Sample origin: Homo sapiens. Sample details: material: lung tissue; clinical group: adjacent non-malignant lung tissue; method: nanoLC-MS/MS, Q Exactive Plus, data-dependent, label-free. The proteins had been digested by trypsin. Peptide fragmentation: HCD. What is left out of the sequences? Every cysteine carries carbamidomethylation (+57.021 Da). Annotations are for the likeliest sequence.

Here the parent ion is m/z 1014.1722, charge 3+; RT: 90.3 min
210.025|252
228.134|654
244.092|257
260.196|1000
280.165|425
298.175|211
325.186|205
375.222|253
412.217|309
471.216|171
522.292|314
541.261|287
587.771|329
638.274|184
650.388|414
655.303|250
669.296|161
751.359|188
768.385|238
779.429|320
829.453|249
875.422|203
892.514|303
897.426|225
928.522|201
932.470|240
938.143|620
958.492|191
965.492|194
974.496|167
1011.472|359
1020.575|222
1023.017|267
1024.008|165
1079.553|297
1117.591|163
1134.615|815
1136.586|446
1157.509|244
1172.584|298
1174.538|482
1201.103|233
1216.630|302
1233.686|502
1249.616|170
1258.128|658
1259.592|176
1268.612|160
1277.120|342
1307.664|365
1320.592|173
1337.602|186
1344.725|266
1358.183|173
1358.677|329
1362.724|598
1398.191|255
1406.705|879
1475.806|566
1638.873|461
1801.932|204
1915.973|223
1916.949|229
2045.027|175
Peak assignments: y(2) at 260.196 | y(3) at 375.222 | y(4) at 522.292 | y(5) at 650.388 | y(6) at 779.429 | y(7) at 892.514 | y(8) at 1020.575 | y(9) at 1134.615 | y(10) at 1233.686 | y(11) at 1362.724 | y(12) at 1475.806 | y(13) at 1638.873 | y(14) at 1801.932 | y(15) at 1915.973 | y(15)^2+ at 958.492 | y(16) at 2045.027 | y(16)^2+ at 1023.017 | y(17)^2+ at 1079.553 | y(18)^2+ at 1136.586 | y(19)^2+ at 1201.103 | y(20)^2+ at 1258.128 | y(21)^2+ at 1307.664 | y(22)^2+ at 1358.183 | y(23)^2+ at 1406.705 | y(23)^3+ at 938.143 | b(2) at 228.134 | b(3) at 325.186 | b(7) at 768.385 | y(9)-17 at 1117.591 | y(11)-18 at 1344.725 | y(20)-17^2+ at 1249.616 | y(23)-17^2+ at 1398.191 | b(7)-17 at 751.359 | NE internal at 244.092 | PTV-18 internal at 280.165 | PTV internal at 298.175 | PTVN internal at 412.217 | NENL internal at 471.216 | PTVNE internal at 541.261 | PTVNEN internal at 655.303 | y(22)^2+ 13C at 1358.677
Putative IDs:
* NIPTVNENLENYYLEVNQLEKFDIK via the M+1 peak, probability 0.90
Modified residues: none | Elemental formula: C137H211N33O45 | Theoretical neutral mass: 3038.5237 Da | Matched intensity: 73% | Backbone bonds with an ion: 22 of 24 | Precursor neutral mass: 3039.495 Da (M+1 peak) | Residues the ladder does not order: N1-I2, I24-K25